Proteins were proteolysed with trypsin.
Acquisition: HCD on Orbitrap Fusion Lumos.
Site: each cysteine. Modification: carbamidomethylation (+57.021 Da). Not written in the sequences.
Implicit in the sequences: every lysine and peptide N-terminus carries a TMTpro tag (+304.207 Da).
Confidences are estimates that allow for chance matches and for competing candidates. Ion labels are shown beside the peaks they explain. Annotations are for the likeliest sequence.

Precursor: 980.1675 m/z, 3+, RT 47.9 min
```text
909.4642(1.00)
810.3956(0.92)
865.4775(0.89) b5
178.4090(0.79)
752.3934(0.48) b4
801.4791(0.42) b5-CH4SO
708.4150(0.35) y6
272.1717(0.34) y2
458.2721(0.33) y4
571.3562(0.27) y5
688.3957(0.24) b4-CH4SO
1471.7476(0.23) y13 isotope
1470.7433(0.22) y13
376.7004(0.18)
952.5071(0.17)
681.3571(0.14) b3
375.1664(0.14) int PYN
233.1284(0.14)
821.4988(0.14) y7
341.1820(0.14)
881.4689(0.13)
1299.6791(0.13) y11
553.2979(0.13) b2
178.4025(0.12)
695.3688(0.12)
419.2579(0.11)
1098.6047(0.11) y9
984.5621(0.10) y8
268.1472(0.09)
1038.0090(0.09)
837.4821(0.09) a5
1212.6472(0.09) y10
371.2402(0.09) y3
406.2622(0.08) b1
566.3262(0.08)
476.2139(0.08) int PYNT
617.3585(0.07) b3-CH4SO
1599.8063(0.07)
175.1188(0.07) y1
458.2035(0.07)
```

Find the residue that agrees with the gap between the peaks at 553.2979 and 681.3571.
Gap of 128.0592 observed, consistent with residue mass 128.0586 for glutamine (Q).

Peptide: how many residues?
23 residues.

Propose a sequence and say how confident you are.
TM[+15.9949]QALPYNTQGNSNNYLHLSVPR - high, 99%

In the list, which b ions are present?
b1, b2, b3, b4 and b5.

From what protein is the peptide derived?
Complement C3 (C3, Q2UVX4, Bos taurus), residues 438 to 460.

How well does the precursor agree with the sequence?
Using the theoretical m/z of 980.1649, one obtains an error of +2.7 ppm.

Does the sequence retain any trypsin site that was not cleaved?
No missed cleavages.